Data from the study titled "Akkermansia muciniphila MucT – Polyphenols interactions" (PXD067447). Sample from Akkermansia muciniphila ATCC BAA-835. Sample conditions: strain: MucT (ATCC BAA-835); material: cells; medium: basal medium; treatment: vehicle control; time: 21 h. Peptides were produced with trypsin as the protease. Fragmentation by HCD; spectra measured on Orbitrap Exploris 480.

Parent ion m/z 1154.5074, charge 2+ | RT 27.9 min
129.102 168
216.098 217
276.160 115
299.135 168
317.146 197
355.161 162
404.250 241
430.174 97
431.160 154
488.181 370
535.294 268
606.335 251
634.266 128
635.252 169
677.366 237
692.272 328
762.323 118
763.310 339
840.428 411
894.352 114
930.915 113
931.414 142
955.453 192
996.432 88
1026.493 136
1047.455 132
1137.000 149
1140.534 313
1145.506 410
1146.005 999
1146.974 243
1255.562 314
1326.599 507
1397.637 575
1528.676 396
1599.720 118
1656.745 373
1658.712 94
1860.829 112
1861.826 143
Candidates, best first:
1. QSTMGFGAMAADNADYAAMKEK: 0.99
Theoretical neutral mass: 2306.9970 Da | Explained intensity: 88% | Bond coverage: 16 of 21 | Stretches of unproven order: Q1-S2, G5-F6, K20-K22
Annotation: 404.250 = y3, 535.294 = y4, 677.366 = y6, 840.428 = y7, 955.453 = y8, 1026.493 = y9, 1140.534 = y10, 1255.562 = y11, 1326.599 = y12, 1397.637 = y13, 1528.676 = y14, 1599.720 = y15, 1656.745 = y16, 1860.829 = y18, 930.915 = y18(2+), 996.432 = y19(2+), 216.098 = b2, 317.146 = b3, 129.102 = y1-18, 299.135 = b3-18, 430.174 = b4-18, 431.160 = b4-17, 488.181 = b5-17, 634.266 = b6-18, 635.252 = b6-17, 692.272 = b7-17, 762.323 = b8-18, 763.310 = b8-17, 894.352 = b9-17, 1145.506 = p-18(2+), 931.414 = y18(2+) M+1, 1146.005 = p-18(2+) M+1, 1861.826 = y18 M+1